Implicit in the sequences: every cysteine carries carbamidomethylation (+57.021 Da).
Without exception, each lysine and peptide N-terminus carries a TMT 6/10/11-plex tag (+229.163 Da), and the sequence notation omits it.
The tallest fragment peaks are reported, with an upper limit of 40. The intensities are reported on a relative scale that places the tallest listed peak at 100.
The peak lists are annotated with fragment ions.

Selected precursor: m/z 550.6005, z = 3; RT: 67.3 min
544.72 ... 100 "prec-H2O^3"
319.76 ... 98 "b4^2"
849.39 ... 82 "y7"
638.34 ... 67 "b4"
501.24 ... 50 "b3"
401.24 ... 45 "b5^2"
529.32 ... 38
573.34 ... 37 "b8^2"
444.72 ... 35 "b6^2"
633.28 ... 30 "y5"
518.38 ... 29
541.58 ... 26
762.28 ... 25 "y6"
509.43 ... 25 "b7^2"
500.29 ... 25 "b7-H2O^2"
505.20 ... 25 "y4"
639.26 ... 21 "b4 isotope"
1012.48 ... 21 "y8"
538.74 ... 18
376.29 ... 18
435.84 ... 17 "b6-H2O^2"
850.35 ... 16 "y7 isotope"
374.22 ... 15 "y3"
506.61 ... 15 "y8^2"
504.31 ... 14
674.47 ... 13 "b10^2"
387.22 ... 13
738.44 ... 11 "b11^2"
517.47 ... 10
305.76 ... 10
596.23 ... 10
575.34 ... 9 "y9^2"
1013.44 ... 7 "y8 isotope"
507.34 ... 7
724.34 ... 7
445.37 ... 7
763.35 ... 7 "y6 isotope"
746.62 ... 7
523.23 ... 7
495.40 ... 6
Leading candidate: AAEHYSEQMAQR
Certainty: high
Mods: only the fixed ones
Formula: C66[13C]4H109N20[15N]O23S
Matched intensity: 78%
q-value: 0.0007
Organism: Rattus norvegicus
Neutral mass: 1648.780 Da
Order taken from the database: A1-E3

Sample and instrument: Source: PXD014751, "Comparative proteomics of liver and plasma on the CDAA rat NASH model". Organism: Rattus norvegicus. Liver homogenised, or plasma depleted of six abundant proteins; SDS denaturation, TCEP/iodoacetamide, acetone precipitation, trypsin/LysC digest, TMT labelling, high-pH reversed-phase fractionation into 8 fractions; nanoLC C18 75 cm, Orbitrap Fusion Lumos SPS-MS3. Protease for the digest: trypsin. Acquired on Orbitrap Fusion Lumos with CID. Fragment masses are of low resolution, good to about 0.5 m/z.